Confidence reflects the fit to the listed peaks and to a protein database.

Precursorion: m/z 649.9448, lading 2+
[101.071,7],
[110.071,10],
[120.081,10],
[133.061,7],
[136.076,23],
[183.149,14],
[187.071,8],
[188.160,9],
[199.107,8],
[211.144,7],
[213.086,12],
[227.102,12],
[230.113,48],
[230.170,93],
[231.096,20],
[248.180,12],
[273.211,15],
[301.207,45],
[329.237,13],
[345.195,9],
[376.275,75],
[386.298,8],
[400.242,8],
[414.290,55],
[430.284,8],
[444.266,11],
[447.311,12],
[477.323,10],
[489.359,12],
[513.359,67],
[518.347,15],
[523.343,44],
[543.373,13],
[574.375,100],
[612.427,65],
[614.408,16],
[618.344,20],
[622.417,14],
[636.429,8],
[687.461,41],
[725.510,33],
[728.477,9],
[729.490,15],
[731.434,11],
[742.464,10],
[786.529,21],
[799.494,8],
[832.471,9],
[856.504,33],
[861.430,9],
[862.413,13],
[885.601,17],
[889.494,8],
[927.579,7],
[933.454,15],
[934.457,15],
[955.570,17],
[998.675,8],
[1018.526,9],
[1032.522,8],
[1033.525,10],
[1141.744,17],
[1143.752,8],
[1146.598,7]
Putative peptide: [+229.1629]-ALVVLPTK[+229.1629] (0.99)
Modified residues: a TMT 6/10/11-plex tag on the N-terminus and a TMT 6/10/11-plex tag on K8 | Elemental formula: C56[13C]8H113N11[15N]2O14 | Bond coverage: 7 of 7 | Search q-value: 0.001 | Source protein: ATP-dependent RNA helicase (DDX51, A0A8V1A5D6) | Taxon: Gallus gallus
Fragment matches: 574.38 y3 | 230.17 tag ion | 376.28 y1 | 513.36 b3 | 612.43 b4 | 414.29 b2 | 301.21 b1 | 687.46 y4 | 725.51 b5 | 786.53 y5 | 885.60 y6 | 273.21 a1 | 183.15 LP-CO internal | 477.32 y2 | 199.11 PT internal | 386.30 a2 | 998.68 y7 | 211.14 LP internal

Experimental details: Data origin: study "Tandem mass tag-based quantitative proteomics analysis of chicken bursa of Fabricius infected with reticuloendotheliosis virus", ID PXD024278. The sample was taken from Gallus gallus. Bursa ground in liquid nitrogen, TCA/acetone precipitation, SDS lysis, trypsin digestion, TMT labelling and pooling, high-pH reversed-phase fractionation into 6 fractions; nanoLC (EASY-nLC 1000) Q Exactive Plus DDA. Recorded for this sample: strain: specific-pathogen-free chicken; material: bursa of Fabricius; fraction: 8. The digesting enzyme was trypsin. MS instrument: Q Exactive Plus | fragmentation: HCD.